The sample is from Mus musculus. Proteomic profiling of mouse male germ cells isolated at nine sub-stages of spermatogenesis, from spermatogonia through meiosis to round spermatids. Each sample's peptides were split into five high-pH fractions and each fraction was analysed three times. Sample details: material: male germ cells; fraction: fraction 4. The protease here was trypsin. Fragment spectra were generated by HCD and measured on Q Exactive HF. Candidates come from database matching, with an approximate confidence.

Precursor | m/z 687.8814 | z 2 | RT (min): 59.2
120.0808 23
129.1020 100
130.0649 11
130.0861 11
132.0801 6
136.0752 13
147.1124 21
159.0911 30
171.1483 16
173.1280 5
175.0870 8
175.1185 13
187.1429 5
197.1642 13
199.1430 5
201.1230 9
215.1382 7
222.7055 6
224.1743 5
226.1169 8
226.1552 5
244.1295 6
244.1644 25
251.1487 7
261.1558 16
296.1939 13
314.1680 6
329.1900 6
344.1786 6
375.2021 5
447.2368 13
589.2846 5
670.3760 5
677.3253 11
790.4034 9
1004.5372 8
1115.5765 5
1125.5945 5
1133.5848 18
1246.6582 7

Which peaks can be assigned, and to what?
y1 (147.11); y2 (261.16); y3 (447.24); y5 (677.33); y6 (790.40); y8 (1004.54); y9 (1133.58); y10 (1246.66); y1-H2O (129.10); y1-NH3 (130.09); y2-NH3 (244.13); y9-H2O (1115.58); b2-H2O (224.17); internal IET (344.18); Imm-W (159.09)

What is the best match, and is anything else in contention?
KIETLLTEWNK [0.99]

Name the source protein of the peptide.
DmX-like protein 2 (Dmxl2, Q8BPN8), residues 494 to 504.

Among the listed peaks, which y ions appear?
y1, y2, y3, y5, y6, y8, y9 and y10.